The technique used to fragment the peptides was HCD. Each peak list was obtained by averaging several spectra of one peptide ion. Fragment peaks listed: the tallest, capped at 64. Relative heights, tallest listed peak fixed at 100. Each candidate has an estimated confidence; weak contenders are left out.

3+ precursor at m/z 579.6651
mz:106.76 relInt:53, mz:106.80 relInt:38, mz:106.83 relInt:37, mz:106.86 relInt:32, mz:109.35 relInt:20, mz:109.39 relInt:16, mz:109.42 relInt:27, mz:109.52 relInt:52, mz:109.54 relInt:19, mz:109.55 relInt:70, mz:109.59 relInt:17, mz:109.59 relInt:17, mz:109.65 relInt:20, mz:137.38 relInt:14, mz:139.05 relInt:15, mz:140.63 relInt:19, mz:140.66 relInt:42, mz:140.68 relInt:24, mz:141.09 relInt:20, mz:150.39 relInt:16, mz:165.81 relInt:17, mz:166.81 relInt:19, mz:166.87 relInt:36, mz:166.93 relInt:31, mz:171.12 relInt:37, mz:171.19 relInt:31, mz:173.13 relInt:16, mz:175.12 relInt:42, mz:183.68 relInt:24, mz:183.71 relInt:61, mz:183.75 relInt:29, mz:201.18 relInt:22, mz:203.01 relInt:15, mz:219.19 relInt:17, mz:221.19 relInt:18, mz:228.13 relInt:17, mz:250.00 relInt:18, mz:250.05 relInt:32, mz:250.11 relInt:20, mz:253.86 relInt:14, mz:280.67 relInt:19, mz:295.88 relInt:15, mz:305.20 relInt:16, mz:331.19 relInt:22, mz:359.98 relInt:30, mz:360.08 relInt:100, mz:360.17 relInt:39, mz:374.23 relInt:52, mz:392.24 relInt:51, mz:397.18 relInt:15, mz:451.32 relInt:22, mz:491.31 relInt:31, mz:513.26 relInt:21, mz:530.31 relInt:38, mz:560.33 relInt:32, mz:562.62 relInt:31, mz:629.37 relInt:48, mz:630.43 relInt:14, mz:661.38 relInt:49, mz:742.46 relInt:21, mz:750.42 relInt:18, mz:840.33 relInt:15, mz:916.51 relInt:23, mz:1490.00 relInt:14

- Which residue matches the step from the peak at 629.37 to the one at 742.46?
  They sit 113.09 apart, and that matches leucine or isoleucine (L/I) (residue mass 113.08).

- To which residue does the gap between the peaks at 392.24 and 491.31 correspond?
  The spacing comes out at 99.07. That corresponds to valine (V), residue mass 99.07.

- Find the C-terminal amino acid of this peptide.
  Arginine (R).

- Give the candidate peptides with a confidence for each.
  [iTRAQ8plex]-SVSTAASSLVQNLR (99%)

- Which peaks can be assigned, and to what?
  175.12 y1
392.24 b1
491.31 b2
513.26 y4-NH3
530.31 y4
560.33 b3-H2O
629.37 y5
661.38 b4-H2O
742.46 y6
750.42 b5
916.51 y8

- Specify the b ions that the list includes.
  b1, b2 and b5.

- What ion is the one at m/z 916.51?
  The identity of the m/z 916.51 peak is y8: the last 8 residues (SSLVQNLR), charge 1+.

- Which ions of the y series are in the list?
  y1, y4, y5, y6 and y8.